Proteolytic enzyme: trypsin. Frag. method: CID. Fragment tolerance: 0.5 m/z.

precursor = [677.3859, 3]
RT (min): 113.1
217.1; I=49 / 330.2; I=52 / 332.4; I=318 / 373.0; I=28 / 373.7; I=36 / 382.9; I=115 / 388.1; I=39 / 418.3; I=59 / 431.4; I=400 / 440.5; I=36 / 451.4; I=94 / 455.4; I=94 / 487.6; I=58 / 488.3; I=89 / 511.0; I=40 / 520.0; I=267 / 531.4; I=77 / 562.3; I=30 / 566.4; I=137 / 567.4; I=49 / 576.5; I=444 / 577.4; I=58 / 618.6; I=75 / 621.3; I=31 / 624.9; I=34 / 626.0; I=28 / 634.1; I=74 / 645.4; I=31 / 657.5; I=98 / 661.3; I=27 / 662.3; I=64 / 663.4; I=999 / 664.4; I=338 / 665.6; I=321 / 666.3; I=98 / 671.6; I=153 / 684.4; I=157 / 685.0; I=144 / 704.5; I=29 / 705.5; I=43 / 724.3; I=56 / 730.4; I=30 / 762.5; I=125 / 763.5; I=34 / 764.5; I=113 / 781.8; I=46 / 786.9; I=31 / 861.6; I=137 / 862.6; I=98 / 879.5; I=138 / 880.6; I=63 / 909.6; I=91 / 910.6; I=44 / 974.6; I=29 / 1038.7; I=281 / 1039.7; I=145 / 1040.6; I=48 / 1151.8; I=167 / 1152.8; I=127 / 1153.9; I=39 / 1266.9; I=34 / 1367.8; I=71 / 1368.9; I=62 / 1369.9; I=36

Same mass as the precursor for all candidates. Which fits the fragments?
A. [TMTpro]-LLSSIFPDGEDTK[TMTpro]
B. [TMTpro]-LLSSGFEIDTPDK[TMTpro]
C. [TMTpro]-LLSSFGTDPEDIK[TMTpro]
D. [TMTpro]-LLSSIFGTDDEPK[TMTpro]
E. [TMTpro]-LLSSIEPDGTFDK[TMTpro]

Option B. Totals of matched b and y ions: 6 for A, 18 for B, 8 for C, 6 for D and 7 for E.

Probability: 99%
Assigned peaks:
y3^2: 332.4
y4^2: 382.9
b1: 418.3
y5^2: 440.5
y1: 451.4
b6^2: 455.4
b7-18^2: 511.0
b7^2: 520.0
b2: 531.4
y2: 566.4
b8^2: 576.5
b3: 618.6
b9-18^2: 624.9
b9^2: 634.1
y3-18: 645.4
y3: 663.4
y3 iso1: 664.4
parent-18^3: 671.6
b10^2: 684.4
b4: 705.5
b5: 762.5
b5 iso1: 763.5
y4: 764.5
y5-18: 861.6
y5-18 iso1: 862.6
y5: 879.5
y5 iso1: 880.6
b6: 909.6
b6 iso1: 910.6
y6-18: 974.6
b7: 1038.7
b7 iso1: 1039.7
b8: 1151.8
b8 iso1: 1152.8
b9: 1266.9
b10: 1367.8
b10 iso1: 1368.9